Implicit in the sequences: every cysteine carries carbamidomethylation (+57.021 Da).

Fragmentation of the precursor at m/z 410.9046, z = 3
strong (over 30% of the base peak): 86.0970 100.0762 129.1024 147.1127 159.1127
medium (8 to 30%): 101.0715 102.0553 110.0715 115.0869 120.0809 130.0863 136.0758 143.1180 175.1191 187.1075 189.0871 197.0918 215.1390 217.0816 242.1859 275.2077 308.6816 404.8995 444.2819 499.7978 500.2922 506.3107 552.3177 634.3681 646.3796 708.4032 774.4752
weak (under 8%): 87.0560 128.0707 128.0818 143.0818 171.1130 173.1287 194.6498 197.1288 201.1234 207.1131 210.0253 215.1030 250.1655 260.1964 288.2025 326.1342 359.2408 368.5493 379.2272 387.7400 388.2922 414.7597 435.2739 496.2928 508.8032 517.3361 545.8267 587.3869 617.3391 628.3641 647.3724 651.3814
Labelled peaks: {"86.0970": "immonium L/I", "100.0762": "a1", "102.0553": "immonium E", "128.0707": "b1", "129.1024": "y1-H2O", "130.0863": "y1-NH3", "147.1127": "y1", "187.1075": "a2", "189.0871": "internal-SE-CO", "194.6498": "y3 2+", "197.0918": "b2-H2O", "215.1030": "b2", "217.0816": "internal-SE", "242.1859": "internal-LK", "250.1655": "y4-H2O 2+", "275.2077": "y2", "326.1342": "b3-H2O", "368.5493": "y9 3+", "379.2272": "y6-NH3 2+", "387.7400": "y6 2+", "388.2922": "y3", "404.8995": "parent-H2O 3+", "435.2739": "y7-H2O 2+", "444.2819": "y7 2+", "499.7978": "y8-H2O 2+", "500.2922": "y8-NH3 2+", "508.8032": "y8 2+", "517.3361": "y4", "552.3177": "y9 2+", "628.3641": "y5-H2O", "646.3796": "y5", "774.4752": "y6"}
Top candidate: [Formyl]-VSELKEELKK
Conf.: 85%
Chemical formula: C54H95N13O19; Calculated monoisotopic mass: 1229.6867 Da; Precursor error: +4.3 ppm; Share of listed intensity explained: 66%; Source protein: Heterogeneous nuclear ribonucleoprotein U (Hnrnpu, Q8VEK3); Location: 13-22

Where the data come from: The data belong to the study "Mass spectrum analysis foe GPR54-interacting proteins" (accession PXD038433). Biological source: Mus musculus. The study asks how the GPCR Gpr54, activated by kisspeptin-10 (Kp-10), controls Src kinase activity in osteoclasts. Gpr54 was immunoprecipitated from RAW264.7 macrophage lysates with or without 20 minutes of Kp-10 treatment, and co-precipitated proteins, especially phosphatases, were identified by label-free mass spectrometry. Conditions of this sample: strain: RAW264.7; material: macrophage cell line whole-cell lysate; time: 20 minutes; extract: anti-Gpr54 immunoprecipitation, on-bead tryptic digest. Enzyme used for proteolysis: trypsin. Precursors were fragmented using HCD; instrument: Q Exactive.